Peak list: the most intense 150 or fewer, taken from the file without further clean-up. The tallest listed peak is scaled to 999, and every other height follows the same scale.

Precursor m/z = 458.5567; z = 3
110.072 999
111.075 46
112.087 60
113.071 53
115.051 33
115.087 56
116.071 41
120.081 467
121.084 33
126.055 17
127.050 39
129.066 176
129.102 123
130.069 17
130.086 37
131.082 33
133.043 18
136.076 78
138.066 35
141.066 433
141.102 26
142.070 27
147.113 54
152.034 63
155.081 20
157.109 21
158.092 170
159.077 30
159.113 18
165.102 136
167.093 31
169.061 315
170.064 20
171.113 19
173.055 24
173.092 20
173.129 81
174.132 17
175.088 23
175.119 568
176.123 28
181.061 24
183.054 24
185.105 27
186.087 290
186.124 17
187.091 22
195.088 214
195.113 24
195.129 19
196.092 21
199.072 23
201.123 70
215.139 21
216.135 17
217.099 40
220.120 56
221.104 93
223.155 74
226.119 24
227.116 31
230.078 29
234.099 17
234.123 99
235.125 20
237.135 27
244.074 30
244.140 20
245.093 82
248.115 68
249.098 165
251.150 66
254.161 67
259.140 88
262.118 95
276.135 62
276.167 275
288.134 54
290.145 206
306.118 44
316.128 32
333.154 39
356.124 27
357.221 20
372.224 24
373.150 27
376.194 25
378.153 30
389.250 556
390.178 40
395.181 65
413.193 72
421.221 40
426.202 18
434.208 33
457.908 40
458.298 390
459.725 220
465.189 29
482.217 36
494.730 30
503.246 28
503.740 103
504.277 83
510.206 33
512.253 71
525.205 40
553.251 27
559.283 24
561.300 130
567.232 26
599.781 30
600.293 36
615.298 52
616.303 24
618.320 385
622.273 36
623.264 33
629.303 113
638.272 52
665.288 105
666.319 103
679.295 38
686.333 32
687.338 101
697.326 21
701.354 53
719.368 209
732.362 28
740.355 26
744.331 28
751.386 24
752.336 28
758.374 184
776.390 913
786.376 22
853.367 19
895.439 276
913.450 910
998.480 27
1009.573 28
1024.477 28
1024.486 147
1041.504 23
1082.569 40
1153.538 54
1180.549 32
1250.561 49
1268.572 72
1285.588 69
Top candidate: ANFQHGTGGDLTR
Reliability: confident
PTMs: none | Elemental formula: C57H88N20O20 | Calculated mass: 1372.6484 Da | Backbone bonds with an ion: 11 of 12 | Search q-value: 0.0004 | Precursor neutral mass: 1372.648 Da | Stretches of unproven order: A1-N2
Peak identities:
110.072: immonium H
111.075: immonium H M+1
112.087: immonium R-17
115.051: int GG
120.081: immonium F
121.084: immonium F M+1
131.082: int GT-28
141.066: int GT-18
142.070: int GT-18 M+1
157.109: y1-18
158.092: a2
159.077: int GT
167.093: int HG-28
169.061: b2-17
170.064: b2-17 M+1
173.055: int GD
175.119: y1
176.123: y1 M+1
186.087: b2
186.124: y3-18^2
187.091: b2 M+1
195.088: int HG
195.129: y3^2
196.092: int HG M+1
215.139: int LT
230.078: int GGD
234.123: int NF-28
235.125: int NF-28 M+1
259.140: y2-17
262.118: int NF
276.135: int FQ
276.167: y2
316.128: b3-17
333.154: b3
372.224: y3-17
389.250: y3
390.178: int NFQ
413.193: int FQH
504.277: y4
512.253: y10-18^2
561.300: y5
618.320: y6
638.272: b6-17
701.354: y7-18
719.368: y7
758.374: y8-18
776.390: y8
853.367: b9-17
895.439: y9-18
913.450: y9
1024.477: y10-17
1041.504: y10
1285.588: y12-17

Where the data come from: Species in the dataset: Spodoptera frugiperda and Trichoplusia ni. The sample: strain: Sf21; material: cells; extract: tryptic peptides, high pH reversed-phase prefractionated; method: MaxQuant Andromeda peak list, HCD FTMS. For digestion, trypsin was used. The software merged each recognised isotope cluster into one peak at charge 1.